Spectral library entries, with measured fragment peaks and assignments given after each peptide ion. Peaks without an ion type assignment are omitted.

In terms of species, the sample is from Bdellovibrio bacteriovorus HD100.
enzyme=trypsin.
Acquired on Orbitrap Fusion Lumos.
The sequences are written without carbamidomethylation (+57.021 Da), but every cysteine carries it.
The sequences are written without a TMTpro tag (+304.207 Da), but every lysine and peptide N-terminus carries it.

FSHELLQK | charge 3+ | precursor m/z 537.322
[110.071]=259 (imm H)
[281.680]=21 (y2-17(2+))
[305.214]=82 (tag ion)
[329.685]=102 (b3-18(2+))
[338.690]=597 (b3(2+))
[403.212]=1000 (b4(2+))
[451.320]=327 (y1)
[452.283]=98 (b1)
[459.754]=219 (b5(2+))
[521.305]=67 (b2-18)
[539.315]=399 (b2)
[561.370]=51 (y2-18)
[562.352]=131 (y2-17)
[579.378]=273 (y2)
[648.380]=54 (a3)
[658.363]=21 (b3-18)
[676.374]=133 (b3)
[692.462]=201 (y3)
[777.421]=19 (a4)
[788.522]=11 (y4-17)
[805.414]=87 (b4)
[805.552]=77 (y4)
[918.499]=22 (b5)
[934.588]=30 (y5)
[1031.585]=19 (b6)
Chance of being right: 0.99

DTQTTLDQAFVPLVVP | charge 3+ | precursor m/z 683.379
[116.070]=1000 (y1)
[120.081]=147 (imm F)
[197.128]=96 (y2-18)
[215.138]=464 (y2)
[310.212]=879 (internal VPL)
[315.129]=220 (internal DQA)
[330.166]=126 (internal TLD)
[357.176]=113 (internal LDQ)
[409.281]=228 (y4-18)
[420.243]=295 (b1)
[521.292]=239 (b2)
[649.349]=816 (b3)
[732.387]=229 (b4-18)
[750.397]=638 (b4)
[833.432]=509 (b5-18)
[851.443]=583 (b5)
[946.519]=99 (b6-18)
[964.527]=251 (b6)
[1079.551]=398 (b7)
[1207.613]=191 (b8)
[1278.652]=176 (b9)
[1425.723]=141 (b10)
[1506.759]=72 (b11-18)
[1524.779]=76 (b11)
[1525.791]=107 (b11 M+1)
Chance of being right: 0.99

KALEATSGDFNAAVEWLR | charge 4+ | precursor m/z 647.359
[120.081]=484 (imm F)
[260.087]=60 (internal SGD)
[305.214]=185 (tag ion)
[461.325]=179 (b3(2+))
[474.282]=126 (y3)
[525.843]=401 (b4(2+))
[561.362]=525 (b5(2+))
[603.324]=421 (y4)
[611.886]=251 (b6(2+))
[702.393]=420 (y5)
[741.425]=1000 (b9(2+))
[773.430]=340 (y6)
[814.961]=132 (b10(2+))
[844.469]=246 (y7)
[958.511]=143 (y8)
Chance of being right: 0.99

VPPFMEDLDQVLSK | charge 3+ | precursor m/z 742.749
[201.123]=27 (internal LS)
[229.118]=41 (internal DL)
[244.092]=52 (internal DQ)
[245.076]=27 (internal ED)
[261.090]=41 (internal ME)
[305.214]=47 (tag ion)
[342.180]=25 (internal PPF)
[344.143]=19 (internal DLD)
[357.176]=21 (internal LDQ)
[376.116]=104 (internal MED)
[376.287]=116 (a1)
[404.282]=1000 (b1)
[451.319]=237 (y1)
[473.220]=41 (internal PPFM)
[501.335]=27 (b2)
[520.343]=13 (y2-18)
[538.351]=451 (y2)
[602.263]=79 (internal PPFME)
[620.237]=21 (internal PFMED)
[633.425]=22 (y3-18)
[651.435]=506 (y3)
[717.289]=317 (internal PPFMED)
[717.456]=27 (a4)
[745.455]=398 (b4)
[750.502]=99 (y4)
[861.534]=27 (y5-17)
[876.495]=89 (b5)
[993.584]=24 (y6)
[1005.536]=39 (b6)
[1120.564]=135 (b7)
[1233.653]=11 (b8)
[1348.676]=31 (b9)
Chance of being right: 0.99

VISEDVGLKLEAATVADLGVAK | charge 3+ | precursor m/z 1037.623
[305.214]=231 (tag ion)
[376.289]=171 (a1)
[404.283]=672 (b1)
[451.320]=877 (y1)
[517.367]=453 (b2)
[522.358]=1000 (y2)
[604.395]=143 (b3)
[621.425]=232 (y3)
[678.447]=780 (y4)
[733.443]=100 (b4)
[775.477]=585 (b9(2+))
[791.530]=528 (y5)
[832.018]=304 (b10(2+))
[848.467]=529 (b5)
[896.539]=543 (b11(2+))
[906.558]=358 (y6)
[932.058]=534 (b12(2+))
[947.534]=284 (b6)
[967.579]=478 (b13(2+))
[977.597]=634 (y7)
[1009.098]=193 (b14-18(2+))
[1018.104]=419 (b14(2+))
[1031.951]=384 (p-17(3+))
[1103.146]=93 (b16(2+))
[1117.645]=179 (b8)
[1132.196]=180 (y17(2+))
[1160.667]=391 (b17(2+))
[1177.704]=235 (y9)
[1217.220]=97 (b18(2+))
[1237.214]=85 (b19-17(2+))
[1245.716]=202 (b19(2+))
[1248.746]=191 (y10)
[1295.253]=110 (b20(2+))
[1319.787]=124 (y11)
[1320.786]=133 (y11 M+1)
[1354.285]=119 (y21(2+))
[1448.827]=140 (y12)
[1561.913]=119 (y13)
Chance of being right: 0.99

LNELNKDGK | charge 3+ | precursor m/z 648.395
[305.213]=544 (tag ion)
[390.302]=130 (a1)
[418.298]=556 (b1)
[451.320]=355 (y1)
[508.341]=1000 (y2)
[532.341]=127 (b2)
[585.359]=208 (y5(2+))
[623.369]=243 (y3)
[642.719]=450 (p-17(3+))
[661.380]=320 (b3)
[718.421]=564 (b7(2+))
[763.443]=377 (y8(2+))
[774.463]=254 (b4)
Chance of being right: 0.99